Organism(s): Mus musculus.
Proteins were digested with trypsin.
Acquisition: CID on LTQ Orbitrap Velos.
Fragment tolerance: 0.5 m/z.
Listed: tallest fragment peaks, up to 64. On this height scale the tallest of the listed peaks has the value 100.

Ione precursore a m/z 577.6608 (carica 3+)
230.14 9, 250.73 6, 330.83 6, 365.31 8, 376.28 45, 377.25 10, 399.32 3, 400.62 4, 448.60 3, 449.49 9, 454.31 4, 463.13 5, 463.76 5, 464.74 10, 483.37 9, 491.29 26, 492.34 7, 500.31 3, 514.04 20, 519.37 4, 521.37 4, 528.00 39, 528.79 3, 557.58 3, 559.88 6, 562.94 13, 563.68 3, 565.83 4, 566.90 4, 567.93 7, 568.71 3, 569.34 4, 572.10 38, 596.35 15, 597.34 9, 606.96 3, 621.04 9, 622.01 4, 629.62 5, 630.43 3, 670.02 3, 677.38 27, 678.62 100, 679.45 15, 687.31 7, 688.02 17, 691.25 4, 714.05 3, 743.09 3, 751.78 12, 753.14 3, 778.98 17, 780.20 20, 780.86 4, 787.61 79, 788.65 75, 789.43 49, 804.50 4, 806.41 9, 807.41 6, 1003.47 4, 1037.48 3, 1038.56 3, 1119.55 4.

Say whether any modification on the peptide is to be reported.
Yes, the following: a TMT 6/10/11-plex tag on the N-terminus and a TMT 6/10/11-plex tag on K10.

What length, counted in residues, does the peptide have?
Residue count: 10.

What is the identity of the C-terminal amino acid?
Lysine, i.e. K.

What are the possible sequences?
[TMT6plex]-NRLPSQEWDK[TMT6plex] (firm)

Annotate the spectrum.
250.73 (b2(2+)) | 376.28 (y1) | 377.25 (y1 13C) | 399.32 (b5(2+)) | 483.37 (b2-17) | 491.29 (y2) | 492.34 (y2 13C) | 500.31 (b2) | 528.00 (b7(2+)) | 559.88 (y7(2+)) | 596.35 (b3-17) | 621.04 (b8(2+)) | 677.38 (y3) | 678.62 (b9(2+)) | 806.41 (y4)

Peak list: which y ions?
y1, y2, y3, y4 and y7.

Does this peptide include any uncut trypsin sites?
1 (after R2).

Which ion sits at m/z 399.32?
The peak at m/z 399.32 is the ion b5(2+), which here means the first 5 residues (NRLPS), charge 2+.